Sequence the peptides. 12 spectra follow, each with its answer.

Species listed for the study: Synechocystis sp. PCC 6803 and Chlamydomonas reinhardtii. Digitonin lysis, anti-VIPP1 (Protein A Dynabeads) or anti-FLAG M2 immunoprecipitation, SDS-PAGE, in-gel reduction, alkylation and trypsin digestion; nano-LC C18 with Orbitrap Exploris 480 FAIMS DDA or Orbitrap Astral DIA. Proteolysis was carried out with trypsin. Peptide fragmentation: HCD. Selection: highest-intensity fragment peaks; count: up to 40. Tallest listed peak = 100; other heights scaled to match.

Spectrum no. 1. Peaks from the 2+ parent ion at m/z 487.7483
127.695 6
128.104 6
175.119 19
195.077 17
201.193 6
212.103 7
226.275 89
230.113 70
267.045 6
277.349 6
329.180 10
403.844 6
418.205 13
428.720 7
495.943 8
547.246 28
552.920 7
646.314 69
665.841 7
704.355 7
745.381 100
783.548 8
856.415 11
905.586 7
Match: TQVVENER
Probability: 99%
Precursor error: -0.8 ppm | Explained intensity: 63% | Bonds covered: 5 of 7 | Source protein: Coenzyme Q-binding protein COQ10 START domain-containing protein (CHLRE_09g400627v5, A0A2K3DEZ2)
Matched peaks:
y1: 175.119
b2-18: 212.103
b2: 230.113
b3: 329.180
y3: 418.205
y4: 547.246
y5: 646.314
y6: 745.381
y7-17: 856.415

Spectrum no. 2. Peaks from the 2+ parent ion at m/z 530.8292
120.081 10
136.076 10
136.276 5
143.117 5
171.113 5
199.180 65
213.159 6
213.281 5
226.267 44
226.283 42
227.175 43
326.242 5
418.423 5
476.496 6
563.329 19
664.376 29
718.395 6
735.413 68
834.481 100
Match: LIVATGFIAR
Probability: 90%
Precursor error: -0.2 ppm | Explained intensity: 74% | Bonds covered: 4 of 9 | Source protein: ACT domain-containing protein (CHLRE_18g749447v5, A0A2K3CNJ5)
Matched peaks:
Imm-F: 120.081
int(VA-28): 143.117
int(VA): 171.113
a2: 199.180
int(IV): 213.159
b2: 227.175
b3: 326.242
y5: 563.329
y6: 664.376
y7: 735.413
y8: 834.481

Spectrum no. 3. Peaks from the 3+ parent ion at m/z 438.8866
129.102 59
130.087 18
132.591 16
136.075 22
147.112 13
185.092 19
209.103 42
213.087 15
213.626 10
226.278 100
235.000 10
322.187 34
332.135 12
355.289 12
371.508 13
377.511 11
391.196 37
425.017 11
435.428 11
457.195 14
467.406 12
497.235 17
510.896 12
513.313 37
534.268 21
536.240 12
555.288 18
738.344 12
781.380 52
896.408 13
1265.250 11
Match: LAHPDPEEHAAK
Probability: 99%
Precursor error: +1.2 ppm | Explained intensity: 44% | Bonds covered: 7 of 11
Matched peaks:
y1-18: 129.102
y1-17: 130.087
y1: 147.112
y4^2: 213.626
b3: 322.187
y10^3: 377.511
y7^2: 391.196
y9^2: 497.235
b5: 534.268
y5: 555.288
y7: 781.380
y8: 896.408

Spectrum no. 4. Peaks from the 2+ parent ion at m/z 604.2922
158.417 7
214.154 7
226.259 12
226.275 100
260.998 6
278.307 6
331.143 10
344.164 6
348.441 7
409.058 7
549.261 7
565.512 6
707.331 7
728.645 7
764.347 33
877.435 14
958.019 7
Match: MAQIGASSAESR
Probability: 90%
Precursor error: +2.9 ppm | Explained intensity: 28% | Bonds covered: 4 of 11 | Source protein: ABC transporter domain-containing protein (CHLRE_01g034950v5, A0A2K3E754)
Matched peaks:
b3: 331.143
y5: 549.261
y7: 707.331
y8: 764.347
y9: 877.435

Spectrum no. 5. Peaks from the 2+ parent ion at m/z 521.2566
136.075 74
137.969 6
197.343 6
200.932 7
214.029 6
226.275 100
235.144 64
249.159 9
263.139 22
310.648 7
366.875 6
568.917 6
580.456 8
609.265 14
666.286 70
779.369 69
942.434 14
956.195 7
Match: VYIGSC(cam)TGGK
Probability: 90%
Precursor error: +2.5 ppm | Explained intensity: 66% | Bonds covered: 4 of 9 | Source protein: Aconitase/3-isopropylmalate dehydratase large subunit alpha/beta/alpha domain-containing protein (CHLRE_01g004500v5, A8JG03)
Matched peaks:
Imm-Y: 136.075
a2: 235.144
b2: 263.139
y6: 609.265
y7: 666.286
y8: 779.369
y9: 942.434

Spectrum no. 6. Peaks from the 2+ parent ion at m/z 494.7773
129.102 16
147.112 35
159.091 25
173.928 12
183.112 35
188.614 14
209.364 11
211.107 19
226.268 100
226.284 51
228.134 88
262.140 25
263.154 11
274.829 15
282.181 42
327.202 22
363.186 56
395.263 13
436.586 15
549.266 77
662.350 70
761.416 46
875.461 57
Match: LNVLWTDK
Probability: 99%
Precursor error: +1.1 ppm | Explained intensity: 63% | Bonds covered: 7 of 7 | Source protein: 30S ribosomal protein 3, chloroplastic (CHLRE_02g083950v5, A8I8A3)
Matched peaks:
y1-18: 129.102
y1: 147.112
Imm-W: 159.091
b2-17: 211.107
b2: 228.134
y2: 262.140
b3: 327.202
y3: 363.186
y4: 549.266
y5: 662.350
y6: 761.416
y7: 875.461

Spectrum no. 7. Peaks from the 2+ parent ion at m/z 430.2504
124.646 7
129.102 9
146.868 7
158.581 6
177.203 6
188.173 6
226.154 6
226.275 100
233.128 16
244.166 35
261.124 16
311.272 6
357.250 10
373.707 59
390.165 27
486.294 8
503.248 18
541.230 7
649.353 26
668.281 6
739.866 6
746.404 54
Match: IPYELPK
Probability: 99%
Precursor error: +1.3 ppm | Explained intensity: 65% | Bonds covered: 5 of 6 | Source protein: Protein disulfide-isomerase (PDI, O48949)
Matched peaks:
y1-18: 129.102
y2-18: 226.154
int(PY-28): 233.128
y2: 244.166
int(PY): 261.124
y3: 357.250
y6^2: 373.707
int(PYE): 390.165
y4: 486.294
b4: 503.248
y5: 649.353
y6: 746.404

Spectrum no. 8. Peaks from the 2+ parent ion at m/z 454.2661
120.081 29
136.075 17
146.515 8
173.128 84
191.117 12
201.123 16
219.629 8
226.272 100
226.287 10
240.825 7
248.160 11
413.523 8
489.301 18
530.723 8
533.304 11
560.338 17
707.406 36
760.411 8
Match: SLFAAGITK
Probability: 99%
Precursor error: +0.2 ppm | Explained intensity: 52% | Bonds covered: 4 of 8 | Source protein: PUA domain-containing protein (CHLRE_17g705850v5, A0A2K3CPA9)
Matched peaks:
Imm-F: 120.081
a2: 173.128
b2: 201.123
y2: 248.160
y5: 489.301
y6: 560.338
y7: 707.406

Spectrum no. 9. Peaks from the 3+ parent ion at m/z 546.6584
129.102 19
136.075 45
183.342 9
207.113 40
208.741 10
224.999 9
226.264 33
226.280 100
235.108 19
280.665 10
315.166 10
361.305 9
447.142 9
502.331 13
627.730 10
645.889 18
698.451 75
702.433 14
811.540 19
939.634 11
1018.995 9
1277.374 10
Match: AYITSYKLPVIITR
Probability: 90%
Precursor error: -1.1 ppm | Explained intensity: 51% | Bonds covered: 6 of 13 | Source protein: NAD(P)-binding domain-containing protein (CHLRE_02g083800v5, A0A2K3E0N9)
Matched peaks:
Imm-Y: 136.075
a2: 207.113
b2: 235.108
y4: 502.331
y11^2: 645.889
y6: 698.451
y12^2: 702.433
y7: 811.540
y8: 939.634

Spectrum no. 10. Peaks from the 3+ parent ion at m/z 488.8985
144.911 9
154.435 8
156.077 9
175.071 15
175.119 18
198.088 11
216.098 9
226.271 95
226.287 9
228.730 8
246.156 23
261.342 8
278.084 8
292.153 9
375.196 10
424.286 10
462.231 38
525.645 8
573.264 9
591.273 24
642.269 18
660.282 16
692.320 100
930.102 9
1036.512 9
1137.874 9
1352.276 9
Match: DSLENTLTESEAR
Probability: 99%
Precursor error: -0.2 ppm | Explained intensity: 57% | Bonds covered: 7 of 12
Matched peaks:
a2: 175.071
y1: 175.119
int(NT-18): 198.088
int(NT): 216.098
y2: 246.156
y3: 375.196
y4: 462.231
y5-18: 573.264
y5: 591.273
b6-18: 642.269
b6: 660.282
y6: 692.320

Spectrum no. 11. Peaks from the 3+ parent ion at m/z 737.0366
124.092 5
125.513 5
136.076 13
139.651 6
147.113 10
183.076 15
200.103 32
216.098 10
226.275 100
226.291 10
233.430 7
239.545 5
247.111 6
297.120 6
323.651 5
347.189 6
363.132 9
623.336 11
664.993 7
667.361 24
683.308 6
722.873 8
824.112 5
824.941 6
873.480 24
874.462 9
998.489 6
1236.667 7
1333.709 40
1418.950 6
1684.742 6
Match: AQNTM(ox)VSQPSYIHIYLAEK
Probability: 90%
Precursor error: -0.2 ppm | Explained intensity: 53% | Bonds covered: 7 of 18 | Source protein: DNA-directed RNA polymerase subunit beta C-terminal section (rpoB2, Q8HTL7)
Matched peaks:
Imm-Y: 136.076
y1: 147.113
b2-17: 183.076
b2: 200.103
int(NT): 216.098
int(M(ox)V): 247.111
b3-17: 297.120
y3: 347.189
int(NTM(ox)): 363.132
y5: 623.336
y11^2: 667.361
y12-17^2: 722.873
y7: 873.480
y10: 1236.667
y11: 1333.709

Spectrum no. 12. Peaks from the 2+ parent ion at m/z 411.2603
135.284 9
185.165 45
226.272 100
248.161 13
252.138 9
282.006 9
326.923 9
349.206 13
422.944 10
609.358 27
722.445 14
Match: VLLFTTK
Probability: 99%
Precursor error: +0.3 ppm | Explained intensity: 43% | Bonds covered: 4 of 6 | Source protein: protein disulfide-isomerase (CHLRE_07g326600v5, A0A2K3DJK2)
Matched peaks:
a2: 185.165
y2: 248.161
y3: 349.206
y5: 609.358
y6: 722.445